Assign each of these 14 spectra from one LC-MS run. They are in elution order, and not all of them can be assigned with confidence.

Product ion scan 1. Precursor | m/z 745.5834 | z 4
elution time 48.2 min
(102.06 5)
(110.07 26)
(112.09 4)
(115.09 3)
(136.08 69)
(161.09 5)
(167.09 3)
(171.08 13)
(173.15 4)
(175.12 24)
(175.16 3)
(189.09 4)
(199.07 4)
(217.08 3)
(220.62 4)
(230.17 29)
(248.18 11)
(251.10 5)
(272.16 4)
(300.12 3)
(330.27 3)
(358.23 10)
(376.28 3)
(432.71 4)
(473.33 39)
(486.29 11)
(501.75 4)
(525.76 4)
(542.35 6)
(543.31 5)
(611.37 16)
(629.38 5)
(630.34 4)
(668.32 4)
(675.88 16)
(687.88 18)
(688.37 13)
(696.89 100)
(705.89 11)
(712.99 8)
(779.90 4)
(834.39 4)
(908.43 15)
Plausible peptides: {"(tmt)-QQGSDYTSTSEEEYGSHHSS(ph)PK(tmt)": "fairly confident, 85%"}
Theoretical neutral mass: 2978.2973 Da
Bonds covered: 8 of 21
Species: Mus musculus
Order not fixed by the main ion series: D5-Y6, T7-H17, H18-S20
Annotated peaks: {"102.06": "imm. E", "110.07": "imm. H", "136.08": "imm. Y", "230.17": "cleaved tag", "358.23": "b1", "376.28": "y1", "432.71": "y5++", "473.33": "y2", "486.29": "b2", "542.35": "y3-H3PO4", "543.31": "b3", "629.38": "y4-H3PO4", "630.34": "b4", "908.43": "b6"}

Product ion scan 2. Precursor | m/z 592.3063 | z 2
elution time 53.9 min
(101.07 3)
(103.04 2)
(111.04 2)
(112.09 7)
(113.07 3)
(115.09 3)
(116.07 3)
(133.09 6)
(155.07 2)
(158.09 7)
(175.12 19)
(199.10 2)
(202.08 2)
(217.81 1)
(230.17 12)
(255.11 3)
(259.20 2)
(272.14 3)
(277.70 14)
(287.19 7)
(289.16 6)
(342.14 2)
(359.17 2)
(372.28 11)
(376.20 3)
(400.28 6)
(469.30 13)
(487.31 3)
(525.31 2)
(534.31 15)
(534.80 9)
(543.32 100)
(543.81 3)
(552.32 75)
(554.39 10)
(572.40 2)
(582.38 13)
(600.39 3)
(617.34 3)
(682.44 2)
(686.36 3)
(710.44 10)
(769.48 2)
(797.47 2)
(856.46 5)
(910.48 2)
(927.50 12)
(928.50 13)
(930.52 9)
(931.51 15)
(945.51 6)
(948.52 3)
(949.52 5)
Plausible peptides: {"(tmt)-GLS(ph)LQSNR": "confident, 99%"}
Theoretical neutral mass: 1182.5961 Da
Bonds covered: 6 of 7
Species: Mus musculus
Order not fixed by the main ion series: L4-Q5
Annotated peaks: {"101.07": "imm. Q", "112.09": "imm. R-NH3", "158.09": "y1-NH3", "175.12": "y1", "202.08": "internal-SN", "230.17": "cleaved tag", "259.20": "a1", "272.14": "y2-NH3", "287.19": "b1", "289.16": "y2", "359.17": "y3-NH3", "372.28": "a2", "376.20": "y3", "400.28": "b2", "469.30": "b3-H3PO4", "543.32": "precursor-H3PO4++", "582.38": "b4-H3PO4", "617.34": "y5", "686.36": "y6-H3PO4", "710.44": "b5-H3PO4", "797.47": "b6-H3PO4"}

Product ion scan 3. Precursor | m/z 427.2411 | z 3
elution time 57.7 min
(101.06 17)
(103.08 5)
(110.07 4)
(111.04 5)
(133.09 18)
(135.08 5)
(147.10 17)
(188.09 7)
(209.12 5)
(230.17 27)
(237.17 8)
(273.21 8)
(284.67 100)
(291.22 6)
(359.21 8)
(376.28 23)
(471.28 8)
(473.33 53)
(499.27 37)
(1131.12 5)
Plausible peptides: {"(tmt)-EAS(ph)PLPK(tmt)": "confident, 99%"}
Theoretical neutral mass: 1278.6990 Da
Bonds covered: 3 of 6
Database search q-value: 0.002
Order not fixed by the main ion series: A2-L5
Annotated peaks: {"230.17": "cleaved tag", "237.17": "y2++", "359.21": "b1", "376.28": "y1", "473.33": "y2", "499.27": "b3-H3PO4"}

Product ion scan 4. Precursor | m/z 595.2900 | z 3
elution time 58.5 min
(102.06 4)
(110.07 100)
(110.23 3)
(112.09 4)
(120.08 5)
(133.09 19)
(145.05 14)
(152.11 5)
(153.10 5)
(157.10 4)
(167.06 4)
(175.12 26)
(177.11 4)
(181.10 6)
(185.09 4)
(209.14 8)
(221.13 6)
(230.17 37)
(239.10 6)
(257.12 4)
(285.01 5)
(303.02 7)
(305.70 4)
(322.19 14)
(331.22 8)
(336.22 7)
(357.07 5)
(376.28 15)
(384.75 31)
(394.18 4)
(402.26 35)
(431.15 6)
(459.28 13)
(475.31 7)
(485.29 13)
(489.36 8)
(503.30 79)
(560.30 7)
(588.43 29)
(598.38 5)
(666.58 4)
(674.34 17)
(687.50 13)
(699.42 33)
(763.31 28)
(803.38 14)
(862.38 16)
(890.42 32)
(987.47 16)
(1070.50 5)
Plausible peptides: {"(tmt)-TATIT(ph)PSENTHFR": "confident, 99%"}
Theoretical neutral mass: 1782.8505 Da
Bonds covered: 10 of 12
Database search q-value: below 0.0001
Species: Mus musculus
Order not fixed by the main ion series: I4-T5, T10-H11
Annotated peaks: {"102.06": "imm. E", "110.07": "imm. H", "112.09": "imm. R-NH3", "120.08": "imm. F", "157.10": "internal-PS-CO", "175.12": "y1", "185.09": "internal-PS", "230.17": "cleaved tag", "322.19": "y2", "331.22": "b1", "402.26": "b2", "475.31": "a3", "485.29": "b3-H2O", "503.30": "b3", "560.30": "y4", "598.38": "b4-H2O", "674.34": "y5", "699.42": "b5-H3PO4", "803.38": "y6", "890.42": "y7", "987.47": "y8", "1070.50": "y9-H3PO4"}

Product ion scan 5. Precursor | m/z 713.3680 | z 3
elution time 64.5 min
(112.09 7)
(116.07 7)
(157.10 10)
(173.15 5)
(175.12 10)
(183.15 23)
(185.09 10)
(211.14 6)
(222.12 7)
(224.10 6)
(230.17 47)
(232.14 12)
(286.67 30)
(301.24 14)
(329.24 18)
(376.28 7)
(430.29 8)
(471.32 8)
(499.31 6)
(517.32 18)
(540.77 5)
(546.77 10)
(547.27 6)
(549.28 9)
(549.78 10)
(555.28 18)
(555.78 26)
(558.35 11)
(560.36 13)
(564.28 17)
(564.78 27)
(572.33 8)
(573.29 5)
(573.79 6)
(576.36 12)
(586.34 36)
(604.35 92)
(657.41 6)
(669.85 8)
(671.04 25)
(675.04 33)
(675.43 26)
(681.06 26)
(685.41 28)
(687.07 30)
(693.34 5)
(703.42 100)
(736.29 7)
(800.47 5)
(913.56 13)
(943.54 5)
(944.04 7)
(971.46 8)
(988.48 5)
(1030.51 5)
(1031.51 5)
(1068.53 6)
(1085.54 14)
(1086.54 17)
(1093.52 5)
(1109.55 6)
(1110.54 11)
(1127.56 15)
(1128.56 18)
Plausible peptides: {"(tmt)-VTSSVPLPSGGTSS(ph)PSRGR": "leaning, 75%", "(tmt)-VTSSVPLPSGGTS(ph)SPSRGR": "doubtful, 10%", "(tmt)-VTSSVPLPS(ph)GGTSSPSRGR": "doubtful, 5%", "(tmt)-VTSSVPLPSGGT(ph)SSPSRGR": "doubtful, 5%"}
Species: Mus musculus
Annotated peaks (best match): {"112.09": "imm. R-NH3", "157.10": "internal-PS-CO", "175.12": "y1", "183.15": "internal-PL-CO", "185.09": "internal-PS", "211.14": "internal-PL", "230.17": "cleaved tag", "232.14": "y2", "286.67": "y5++", "301.24": "a1", "329.24": "b1", "430.29": "b2", "499.31": "b3-H2O", "517.32": "b3", "564.28": "y12-H3PO4++", "572.33": "y5", "576.36": "a4", "586.34": "b4-H2O", "604.35": "b4", "675.43": "a5", "685.41": "b5-H2O", "703.42": "b5", "800.47": "b6", "913.56": "b7", "1030.51": "y11-H3PO4", "1031.51": "y11-H3PO4 iso1", "1127.56": "y12-H3PO4", "1128.56": "y12-H3PO4 iso1"}

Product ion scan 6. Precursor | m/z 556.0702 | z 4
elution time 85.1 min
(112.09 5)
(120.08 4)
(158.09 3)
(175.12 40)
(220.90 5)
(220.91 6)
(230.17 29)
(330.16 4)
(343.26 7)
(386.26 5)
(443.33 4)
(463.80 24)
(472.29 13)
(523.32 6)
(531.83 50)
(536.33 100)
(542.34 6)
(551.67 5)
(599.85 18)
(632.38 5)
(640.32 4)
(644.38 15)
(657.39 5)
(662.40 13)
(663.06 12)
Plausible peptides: {"(tmt)-LVDSLSQRS(ph)PK(tmt)PSLR": "leaning, 75%", "(tmt)-LVDSLS(ph)QRSPK(tmt)PSLR": "doubtful, 10%"}
Species: Mus musculus
Annotated peaks (best match): {"112.09": "imm. R-NH3", "158.09": "y1-NH3", "175.12": "y1", "230.17": "cleaved tag", "343.26": "b1", "463.80": "y6++", "472.29": "y4", "644.38": "b4"}

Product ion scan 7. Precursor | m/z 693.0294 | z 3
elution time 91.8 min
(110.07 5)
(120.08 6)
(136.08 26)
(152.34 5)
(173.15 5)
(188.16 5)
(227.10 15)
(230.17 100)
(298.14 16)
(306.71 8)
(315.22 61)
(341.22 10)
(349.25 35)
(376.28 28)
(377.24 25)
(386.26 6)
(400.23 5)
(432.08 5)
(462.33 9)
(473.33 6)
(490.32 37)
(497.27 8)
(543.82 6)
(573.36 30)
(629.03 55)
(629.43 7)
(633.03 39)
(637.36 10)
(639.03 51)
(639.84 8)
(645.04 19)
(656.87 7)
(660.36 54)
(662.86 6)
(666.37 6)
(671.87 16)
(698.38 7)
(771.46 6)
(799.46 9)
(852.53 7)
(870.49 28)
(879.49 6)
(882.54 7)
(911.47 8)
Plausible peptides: {"(tmt)-FLM(ox)PEAYPSS(ph)PRK(tmt)": "fairly confident, 90%", "(tmt)-FLM(ox)PEAYPS(ph)SPRK(tmt)": "doubtful, 5%"}
Theoretical neutral mass: 2076.0521 Da
Bonds covered: 5 of 12
Species: Mus musculus
Order not fixed by the main ion series: P4-S10, P11-R12
Annotated peaks (best match): {"120.08": "imm. F", "136.08": "imm. Y", "227.10": "internal-PE", "230.17": "cleaved tag", "298.14": "internal-PEA", "306.71": "y3-NH3++", "315.22": "y3++", "349.25": "a1", "376.28": "y1", "377.24": "b1", "462.33": "a2", "490.32": "b2", "573.36": "b3-CH4SO", "629.43": "y3", "637.36": "b3", "671.87": "y10-H3PO4++", "799.46": "b5-CH4SO", "870.49": "b6-CH4SO", "882.54": "y6-H3PO4"}

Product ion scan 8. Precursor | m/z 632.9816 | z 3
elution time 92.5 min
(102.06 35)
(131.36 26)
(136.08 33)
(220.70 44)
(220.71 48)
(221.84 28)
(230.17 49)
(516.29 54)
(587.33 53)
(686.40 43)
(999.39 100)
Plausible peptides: {"(tmt)-SQES(ph)EELVVAGGGGLR": "leaning, 65%", "(tmt)-S(ph)QESEELVVAGGGGLR": "doubtful, 25%"}
Species: Mus musculus
Annotated peaks (best match): {"102.06": "imm. E", "230.17": "cleaved tag", "516.29": "y6", "587.33": "y7", "686.40": "y8", "999.39": "b6"}

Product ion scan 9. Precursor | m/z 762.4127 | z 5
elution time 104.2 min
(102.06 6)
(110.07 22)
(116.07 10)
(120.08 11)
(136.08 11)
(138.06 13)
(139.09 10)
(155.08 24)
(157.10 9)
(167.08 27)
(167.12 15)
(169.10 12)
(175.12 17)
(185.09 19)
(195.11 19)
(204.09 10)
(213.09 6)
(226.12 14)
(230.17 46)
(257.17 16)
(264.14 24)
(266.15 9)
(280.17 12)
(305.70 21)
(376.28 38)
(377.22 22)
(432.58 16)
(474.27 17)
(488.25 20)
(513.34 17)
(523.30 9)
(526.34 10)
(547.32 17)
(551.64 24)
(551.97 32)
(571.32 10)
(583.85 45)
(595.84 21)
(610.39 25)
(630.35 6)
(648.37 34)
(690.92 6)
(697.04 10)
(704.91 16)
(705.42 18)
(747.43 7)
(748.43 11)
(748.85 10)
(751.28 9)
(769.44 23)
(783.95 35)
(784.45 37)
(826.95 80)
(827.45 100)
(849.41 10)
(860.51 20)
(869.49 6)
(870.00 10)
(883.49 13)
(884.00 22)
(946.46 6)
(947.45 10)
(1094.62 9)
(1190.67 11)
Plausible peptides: {"(tmt)-VK(tmt)EVHDELEDLPSPPPPLS(ph)PPPTTSPHK(tmt)": "fairly confident, 95%"}
Theoretical neutral mass: 3807.0104 Da
Bonds covered: 12 of 27
Species: Mus musculus
Order not fixed by the main ion series: V1-H5, P12-S19, P21-S25
Annotated peaks: {"102.06": "imm. E", "110.07": "imm. H", "230.17": "cleaved tag", "257.17": "y2++", "305.70": "y3++", "376.28": "y1", "432.58": "b7+++", "513.34": "y2", "526.34": "b5++", "547.32": "y8++", "551.64": "b10+++", "551.97": "b10+++ iso1", "583.85": "b6++", "595.84": "y9++", "610.39": "y3", "630.35": "y10-H3PO4++", "648.37": "b7++", "704.91": "b8++", "705.42": "b8++ iso1", "769.44": "b9++", "783.95": "y13-H3PO4++", "784.45": "y13-H3PO4++ iso1", "826.95": "b10++", "827.45": "b10++ iso1", "883.49": "b11++", "884.00": "b11++ iso1", "1190.67": "y9"}

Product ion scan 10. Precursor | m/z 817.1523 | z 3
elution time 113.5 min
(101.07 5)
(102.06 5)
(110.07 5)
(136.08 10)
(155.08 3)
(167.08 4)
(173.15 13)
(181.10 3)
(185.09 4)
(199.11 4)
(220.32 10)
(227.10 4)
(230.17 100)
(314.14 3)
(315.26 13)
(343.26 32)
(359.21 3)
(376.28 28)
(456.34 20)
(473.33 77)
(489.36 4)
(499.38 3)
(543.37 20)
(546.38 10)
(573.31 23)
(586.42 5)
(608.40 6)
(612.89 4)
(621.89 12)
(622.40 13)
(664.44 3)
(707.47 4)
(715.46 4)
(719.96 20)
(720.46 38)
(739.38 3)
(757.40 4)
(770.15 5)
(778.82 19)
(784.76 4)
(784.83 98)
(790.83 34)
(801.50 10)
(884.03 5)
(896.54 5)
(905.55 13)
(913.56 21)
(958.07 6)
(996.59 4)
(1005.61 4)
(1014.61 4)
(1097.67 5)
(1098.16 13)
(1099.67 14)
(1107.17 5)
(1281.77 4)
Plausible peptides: {"(tmt)-LLSPGTS(ph)K(tmt)ITPTELPK(tmt)": "tentative, 40%", "(tmt)-LLSPGT(ph)SK(tmt)ITPTELPK(tmt)": "doubtful, 35%", "(tmt)-LLSPGTSK(tmt)IT(ph)PTELPK(tmt)": "doubtful, 20%"}
Species: Mus musculus
Annotated peaks (best match): {"102.06": "imm. E", "230.17": "cleaved tag", "315.26": "a1", "343.26": "b1", "376.28": "y1", "456.34": "b2", "473.33": "y2", "543.37": "b3", "586.42": "y3", "612.89": "b8-H3PO4++", "715.46": "y4", "719.96": "b10-H3PO4++", "896.54": "y6-NH3", "913.56": "y6", "996.59": "y7-H2O", "1014.61": "y7"}

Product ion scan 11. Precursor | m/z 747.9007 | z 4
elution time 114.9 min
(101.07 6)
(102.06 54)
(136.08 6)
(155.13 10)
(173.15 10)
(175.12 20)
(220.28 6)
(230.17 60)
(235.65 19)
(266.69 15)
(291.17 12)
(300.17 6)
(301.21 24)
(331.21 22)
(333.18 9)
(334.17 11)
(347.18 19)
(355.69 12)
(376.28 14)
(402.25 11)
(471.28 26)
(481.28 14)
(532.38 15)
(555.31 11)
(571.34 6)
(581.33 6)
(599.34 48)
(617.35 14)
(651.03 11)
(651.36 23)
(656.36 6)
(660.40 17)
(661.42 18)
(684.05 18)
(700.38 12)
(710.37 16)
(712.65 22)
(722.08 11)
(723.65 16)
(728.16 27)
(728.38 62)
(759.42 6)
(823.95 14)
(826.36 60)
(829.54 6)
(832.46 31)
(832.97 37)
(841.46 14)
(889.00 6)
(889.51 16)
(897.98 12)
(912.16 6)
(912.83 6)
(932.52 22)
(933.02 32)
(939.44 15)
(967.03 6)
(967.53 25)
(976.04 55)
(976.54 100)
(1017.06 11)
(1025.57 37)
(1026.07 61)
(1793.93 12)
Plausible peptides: {"(tmt)-ATS(ph)QEIVSSISQEWK(tmt)DEK(tmt)R": "fairly confident, 95%"}
Theoretical neutral mass: 2987.5574 Da
Bonds covered: 12 of 18
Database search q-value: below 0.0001
Species: Mus musculus
Order not fixed by the main ion series: S3-E5, S11-E13, W14-D16
Annotated peaks: {"101.07": "imm. Q", "102.06": "imm. E", "175.12": "y1", "230.17": "cleaved tag", "266.69": "y2++", "301.21": "b1", "331.21": "y3++", "402.25": "b2", "471.28": "b3-H3PO4", "532.38": "y2", "555.31": "y9+++", "599.34": "b4-H3PO4", "651.03": "y12+++", "651.36": "y12+++ iso1", "660.40": "y6++", "661.42": "y3", "684.05": "y13+++", "728.38": "b5-H3PO4", "759.42": "y4-NH3", "823.95": "y9-NH3++", "826.36": "b5", "832.46": "y9++", "832.97": "y9++ iso1", "841.46": "b6-H3PO4", "889.00": "y10++", "932.52": "y11++", "933.02": "y11++ iso1", "939.44": "b6", "967.03": "y12-H2O++", "967.53": "y12-NH3++", "976.04": "y12++", "976.54": "y12++ iso1", "1017.06": "y13-NH3++", "1025.57": "y13++", "1026.07": "y13++ iso1"}

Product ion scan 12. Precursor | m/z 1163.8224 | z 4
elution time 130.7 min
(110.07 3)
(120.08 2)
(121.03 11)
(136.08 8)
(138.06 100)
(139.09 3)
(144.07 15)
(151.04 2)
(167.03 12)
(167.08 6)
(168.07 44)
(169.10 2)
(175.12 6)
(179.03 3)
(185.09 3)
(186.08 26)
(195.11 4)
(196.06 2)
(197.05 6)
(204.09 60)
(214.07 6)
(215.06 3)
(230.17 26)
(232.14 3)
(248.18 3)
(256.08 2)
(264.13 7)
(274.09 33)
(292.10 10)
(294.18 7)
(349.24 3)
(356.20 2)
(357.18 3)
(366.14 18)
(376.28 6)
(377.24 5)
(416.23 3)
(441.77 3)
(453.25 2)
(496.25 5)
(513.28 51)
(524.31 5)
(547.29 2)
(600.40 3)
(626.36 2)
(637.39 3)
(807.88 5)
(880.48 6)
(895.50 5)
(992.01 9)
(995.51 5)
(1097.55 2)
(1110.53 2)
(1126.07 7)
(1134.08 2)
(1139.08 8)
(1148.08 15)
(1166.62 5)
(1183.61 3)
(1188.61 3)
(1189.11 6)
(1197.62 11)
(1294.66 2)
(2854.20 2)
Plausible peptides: {"(tmt)-FFIQDDDSGEELK(tmt)GPGTVPPVPSS(ph)PPSS(ph)PSSPTALPPSGR": "tentative, 60%", "(tmt)-FFIQDDDSGEELK(tmt)GPGTVPPVPS(ph)SPPSS(ph)PSSPTALPPSGR": "doubtful, 10%", "(tmt)-FFIQDDDSGEELK(tmt)GPGTVPPVPSS(ph)PPS(ph)SPSSPTALPPSGR": "doubtful, 10%"}
Annotated peaks (best match): {"120.08": "imm. F", "175.12": "y1", "230.17": "cleaved tag", "232.14": "y2", "294.18": "internal-VPP", "349.24": "a1", "357.18": "internal-IQD", "377.24": "b1", "416.23": "y4", "496.25": "y5-NH3", "513.28": "y5", "524.31": "b2", "600.40": "internal-ELK(tmt)", "626.36": "y6", "637.39": "b3", "807.88": "y16++", "880.48": "b5", "895.50": "y9", "992.01": "b13++", "995.51": "b6", "1097.55": "b16++", "1110.53": "b7", "1139.08": "b17-H2O++", "1148.08": "b17++", "1166.62": "y12", "1188.61": "b18-H2O++", "1189.11": "b18-NH3++", "1197.62": "b18++", "1294.66": "b20++"}

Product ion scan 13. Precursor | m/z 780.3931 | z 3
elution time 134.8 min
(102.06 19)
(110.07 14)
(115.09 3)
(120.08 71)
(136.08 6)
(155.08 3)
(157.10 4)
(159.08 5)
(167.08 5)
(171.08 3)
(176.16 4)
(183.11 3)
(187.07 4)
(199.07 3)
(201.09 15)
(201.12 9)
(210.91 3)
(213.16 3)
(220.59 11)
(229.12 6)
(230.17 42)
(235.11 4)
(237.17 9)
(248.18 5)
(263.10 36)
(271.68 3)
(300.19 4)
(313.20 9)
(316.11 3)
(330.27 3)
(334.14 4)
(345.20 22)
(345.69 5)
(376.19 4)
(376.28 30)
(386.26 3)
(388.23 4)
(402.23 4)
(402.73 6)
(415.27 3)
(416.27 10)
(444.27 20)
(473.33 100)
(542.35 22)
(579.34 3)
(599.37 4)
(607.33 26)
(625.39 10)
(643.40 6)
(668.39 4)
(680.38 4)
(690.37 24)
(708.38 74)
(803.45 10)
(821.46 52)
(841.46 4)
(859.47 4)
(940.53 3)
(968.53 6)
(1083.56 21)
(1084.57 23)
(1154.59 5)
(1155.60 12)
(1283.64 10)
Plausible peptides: {"(tmt)-DVYTIFDAEVESTS(ph)PK(tmt)": "confident, 98%"}
Theoretical neutral mass: 2338.1387 Da
Bonds covered: 11 of 15
Species: Mus musculus
Order not fixed by the main ion series: V10-S14
Annotated peaks: {"102.06": "imm. E", "120.08": "imm. F", "136.08": "imm. Y", "159.08": "internal-DA-CO", "187.07": "internal-DA", "201.09": "internal-AE", "201.12": "internal-EV-CO", "229.12": "internal-EV", "230.17": "cleaved tag", "235.11": "internal-FD-CO", "237.17": "y2++", "263.10": "internal-FD", "271.68": "y3-H3PO4++", "316.11": "internal-DAE", "334.14": "internal-FDA", "345.20": "b1", "376.19": "internal-IFD", "376.28": "y1", "416.27": "a2", "444.27": "b2", "473.33": "y2", "542.35": "y3-H3PO4", "579.34": "a3", "607.33": "b3", "643.40": "y4-H3PO4", "680.38": "a4", "690.37": "b4-H2O", "708.38": "b4", "803.45": "b5-H2O", "821.46": "b5", "859.47": "y6-H3PO4", "940.53": "a6", "968.53": "b6", "1083.56": "b7", "1084.57": "b7 iso1", "1154.59": "b8", "1283.64": "b9"}

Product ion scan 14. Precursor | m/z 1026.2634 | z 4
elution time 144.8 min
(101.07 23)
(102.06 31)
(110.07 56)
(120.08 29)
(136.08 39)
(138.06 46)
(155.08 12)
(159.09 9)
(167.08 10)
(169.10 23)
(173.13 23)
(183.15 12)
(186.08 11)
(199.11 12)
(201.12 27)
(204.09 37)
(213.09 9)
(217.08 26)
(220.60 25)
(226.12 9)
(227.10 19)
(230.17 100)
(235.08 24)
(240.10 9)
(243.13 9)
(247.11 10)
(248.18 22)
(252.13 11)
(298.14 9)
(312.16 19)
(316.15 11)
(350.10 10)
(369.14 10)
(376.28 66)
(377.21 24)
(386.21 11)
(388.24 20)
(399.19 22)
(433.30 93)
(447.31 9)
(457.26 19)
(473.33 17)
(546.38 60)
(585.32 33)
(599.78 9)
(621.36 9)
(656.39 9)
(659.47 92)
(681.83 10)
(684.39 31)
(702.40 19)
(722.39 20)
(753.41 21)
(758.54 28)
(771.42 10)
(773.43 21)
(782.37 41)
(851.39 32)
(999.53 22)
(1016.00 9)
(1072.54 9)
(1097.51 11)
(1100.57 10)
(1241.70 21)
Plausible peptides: {"(tmt)-SAS(ph)QVSLDTLSLDSM(ox)VLEEQAESDGSDSHVLLGK(tmt)": "fairly confident, 90%"}
Theoretical neutral mass: 4100.9754 Da
Bonds covered: 10 of 33
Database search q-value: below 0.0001
Species: Mus musculus
Order not fixed by the main ion series: S1-A2, S3-V5, S6-D8, T9-E22, S23-D24, G25-H29
Annotated peaks: {"101.07": "imm. Q", "102.06": "imm. E", "110.07": "imm. H", "173.13": "internal-SL-CO", "201.12": "internal-SL", "217.08": "internal-DT", "230.17": "cleaved tag", "235.08": "internal-SM(ox)", "243.13": "internal-LE", "247.11": "internal-M(ox)V", "298.14": "internal-SLD-H2O", "316.15": "internal-SLD", "350.10": "internal-DSM(ox)", "376.28": "y1", "388.24": "b2", "433.30": "y2", "457.26": "b3-H3PO4", "546.38": "y3", "585.32": "b4-H3PO4", "621.36": "y10++", "659.47": "y4", "684.39": "b5-H3PO4", "722.39": "y12++", "758.54": "y5", "771.42": "b6-H3PO4", "782.37": "b5", "851.39": "b6-H2O", "999.53": "b8-H3PO4", "1097.51": "b8", "1100.57": "b9-H3PO4", "1241.70": "y10"}

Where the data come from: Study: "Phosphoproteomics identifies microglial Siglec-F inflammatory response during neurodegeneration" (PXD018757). The sample analysed here came from Mus musculus. Conditions of this sample: method: TMT labelled, phosphopeptide enrichment, LC-MS/MS. The digesting enzyme was trypsin. Tandem mass spectra were obtained by HCD.